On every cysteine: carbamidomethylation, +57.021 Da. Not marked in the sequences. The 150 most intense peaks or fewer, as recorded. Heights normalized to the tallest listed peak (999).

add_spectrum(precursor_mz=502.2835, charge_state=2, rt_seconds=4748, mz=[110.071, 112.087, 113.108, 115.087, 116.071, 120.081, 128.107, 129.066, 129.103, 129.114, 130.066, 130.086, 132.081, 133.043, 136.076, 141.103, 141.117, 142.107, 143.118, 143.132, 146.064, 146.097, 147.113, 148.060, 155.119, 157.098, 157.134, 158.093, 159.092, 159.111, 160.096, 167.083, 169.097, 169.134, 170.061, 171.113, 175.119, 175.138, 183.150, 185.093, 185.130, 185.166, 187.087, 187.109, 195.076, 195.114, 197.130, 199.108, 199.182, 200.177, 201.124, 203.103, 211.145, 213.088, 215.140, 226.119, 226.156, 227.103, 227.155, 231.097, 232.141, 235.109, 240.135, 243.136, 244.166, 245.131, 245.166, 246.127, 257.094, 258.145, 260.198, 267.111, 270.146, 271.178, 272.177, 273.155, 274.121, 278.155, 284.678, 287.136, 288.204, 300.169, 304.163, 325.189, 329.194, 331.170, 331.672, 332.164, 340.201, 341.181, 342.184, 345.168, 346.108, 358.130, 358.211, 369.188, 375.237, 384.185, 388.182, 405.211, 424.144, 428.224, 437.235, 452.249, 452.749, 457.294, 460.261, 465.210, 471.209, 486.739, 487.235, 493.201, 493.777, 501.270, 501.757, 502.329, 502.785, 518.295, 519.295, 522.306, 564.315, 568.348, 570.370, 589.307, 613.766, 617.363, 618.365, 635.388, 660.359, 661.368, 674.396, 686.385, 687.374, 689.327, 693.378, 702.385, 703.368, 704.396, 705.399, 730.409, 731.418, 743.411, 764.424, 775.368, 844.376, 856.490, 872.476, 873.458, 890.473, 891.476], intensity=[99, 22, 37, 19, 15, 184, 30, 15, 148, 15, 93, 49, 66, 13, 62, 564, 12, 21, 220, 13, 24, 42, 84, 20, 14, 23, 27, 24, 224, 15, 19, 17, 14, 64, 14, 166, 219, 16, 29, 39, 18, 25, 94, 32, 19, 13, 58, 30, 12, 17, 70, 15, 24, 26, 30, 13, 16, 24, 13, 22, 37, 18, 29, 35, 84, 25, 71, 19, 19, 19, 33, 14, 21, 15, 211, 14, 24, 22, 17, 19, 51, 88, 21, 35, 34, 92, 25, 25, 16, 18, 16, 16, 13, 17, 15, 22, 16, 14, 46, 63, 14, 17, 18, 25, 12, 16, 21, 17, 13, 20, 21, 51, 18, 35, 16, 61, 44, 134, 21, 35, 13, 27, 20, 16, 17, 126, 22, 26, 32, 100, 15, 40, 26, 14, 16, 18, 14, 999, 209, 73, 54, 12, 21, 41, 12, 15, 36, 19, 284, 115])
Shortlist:
* IWSVLTER - confident
Modifications: none
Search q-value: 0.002
Neutral mass: 1002.552 Da
Identified fragments: 704.40 y(6)+, 890.47 y(7)+, 159.09 imm. W, 175.12 y(1)+, 272.18 a(2)+, 705.40 y(6)+ 13C, 518.30 y(4)+, 617.36 y(5)+, 891.48 y(7)+ 13C, 300.17 b(2)+, 405.21 y(3)+, 388.18 y(3)-NH3+, 686.39 y(6)-H2O+, 687.37 y(6)-NH3+, 158.09 y(1)-NH3+, 618.37 y(5)+ 13C, 112.09 imm. R-NH3, 304.16 y(2)+, 519.30 y(4)+ 13C, 287.14 y(2)-NH3+, 160.10 imm. W 13C, 129.11 imm. R

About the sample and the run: The specimen is from Bombyx mori. Recorded for this sample: material: whole animal; time: pupa, day 3 post-pupation; stage: pupa. Cleavage enzyme: trypsin. The peptide ions were fragmented by HCD; the mass spectrometer was Orbitrap Exploris 480.